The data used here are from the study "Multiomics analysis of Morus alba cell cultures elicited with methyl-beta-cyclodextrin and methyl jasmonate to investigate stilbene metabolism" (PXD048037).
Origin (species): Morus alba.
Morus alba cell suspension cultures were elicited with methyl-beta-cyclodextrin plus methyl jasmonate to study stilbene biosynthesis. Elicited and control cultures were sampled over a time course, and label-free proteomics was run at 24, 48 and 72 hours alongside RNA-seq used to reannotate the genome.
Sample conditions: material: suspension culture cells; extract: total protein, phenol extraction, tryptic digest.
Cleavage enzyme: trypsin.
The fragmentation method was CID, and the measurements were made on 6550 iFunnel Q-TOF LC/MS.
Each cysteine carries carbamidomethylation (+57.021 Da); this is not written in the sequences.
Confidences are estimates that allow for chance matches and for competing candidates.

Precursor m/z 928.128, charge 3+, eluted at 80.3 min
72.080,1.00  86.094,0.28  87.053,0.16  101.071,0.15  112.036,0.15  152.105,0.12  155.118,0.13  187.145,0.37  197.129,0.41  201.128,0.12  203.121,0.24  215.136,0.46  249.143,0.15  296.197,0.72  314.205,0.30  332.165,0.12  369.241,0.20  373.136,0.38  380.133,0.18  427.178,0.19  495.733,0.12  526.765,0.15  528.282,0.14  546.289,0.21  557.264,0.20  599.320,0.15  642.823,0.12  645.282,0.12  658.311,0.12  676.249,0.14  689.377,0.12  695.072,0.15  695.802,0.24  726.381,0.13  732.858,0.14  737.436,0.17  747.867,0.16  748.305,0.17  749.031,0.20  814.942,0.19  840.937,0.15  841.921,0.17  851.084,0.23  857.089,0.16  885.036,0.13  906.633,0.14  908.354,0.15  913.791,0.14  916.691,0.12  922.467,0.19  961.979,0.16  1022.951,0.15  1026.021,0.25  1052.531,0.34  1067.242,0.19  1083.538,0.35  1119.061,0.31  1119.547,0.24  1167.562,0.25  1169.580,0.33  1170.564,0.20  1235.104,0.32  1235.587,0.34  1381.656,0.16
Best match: ITVMTADEQIVSLDVDPHETVENVK
Probability: 99%
Alternative assignments: nothing close
PTMs: none
Calculated monoisotopic mass: 2781.3742 Da
Bond coverage: 12 of 24
Order taken from the database: I1-T2, E8-I10, V11-S12, D14-V15, P17-E19, T20-K25
Peak assignments:
72.08 immonium V
86.09 immonium L/I
101.07 immonium Q
187.15 a(2)+
197.13 b(2)-H2O+
215.14 b(2)+
296.20 b(3)-H2O+
314.21 b(3)+
332.17 int. TVM
373.14 int. DEQ
526.77 y(9)++
528.28 b(5)-H2O+
546.29 b(5)+
599.32 b(6)-H2O+
689.38 y(6)+
747.87 y(13)++
840.94 y(15)++
922.47 precursor-NH3+++
1026.02 y(18)++
1052.53 y(9)+
1083.54 y(19)++
1119.06 y(20)++
1167.56 y(10)+
1169.58 y(21)++
1235.10 y(22)++
1381.66 y(12)+